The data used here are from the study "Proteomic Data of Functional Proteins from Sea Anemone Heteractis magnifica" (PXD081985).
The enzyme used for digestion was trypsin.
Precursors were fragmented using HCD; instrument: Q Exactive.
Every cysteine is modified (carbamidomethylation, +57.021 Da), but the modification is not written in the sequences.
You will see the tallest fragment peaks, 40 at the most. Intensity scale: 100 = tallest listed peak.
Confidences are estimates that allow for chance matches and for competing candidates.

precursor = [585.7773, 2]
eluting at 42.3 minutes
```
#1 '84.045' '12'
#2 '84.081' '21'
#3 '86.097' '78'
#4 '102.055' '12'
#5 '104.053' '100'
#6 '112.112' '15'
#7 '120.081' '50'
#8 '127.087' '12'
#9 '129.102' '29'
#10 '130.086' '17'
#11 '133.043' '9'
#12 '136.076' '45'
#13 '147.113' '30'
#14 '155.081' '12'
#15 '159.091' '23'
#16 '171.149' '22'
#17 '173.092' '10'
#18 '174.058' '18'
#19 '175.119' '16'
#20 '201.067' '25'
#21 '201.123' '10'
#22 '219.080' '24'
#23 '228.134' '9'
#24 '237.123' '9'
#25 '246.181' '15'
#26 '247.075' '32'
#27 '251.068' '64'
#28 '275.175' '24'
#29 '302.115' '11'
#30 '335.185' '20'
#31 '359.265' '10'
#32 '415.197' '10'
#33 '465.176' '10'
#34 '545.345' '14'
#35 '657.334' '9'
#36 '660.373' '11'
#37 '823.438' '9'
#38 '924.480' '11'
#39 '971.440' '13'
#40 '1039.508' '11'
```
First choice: MDTYDWLVK
Confidence: 99%
Chemical formula: C54H79N11O16S
Theoretical neutral mass: 1169.5427 Da
Mass error: -2.3 ppm
Bonds covered: 8 of 8
Peak identities:
104.053	imm. M
86.097	imm. L/I
136.076	imm. Y
247.075	b2
147.113	y1
129.102	y1-H2O
219.080	a2
159.091	imm. W
84.081	imm. K-NH3
130.086	y1-NH3
246.181	y2
545.345	y4
660.373	y5
924.480	y7
302.115	int(DW)
1039.508	y8
415.197	int(DWL)
359.265	y3
465.176	int(YDW)
823.438	y6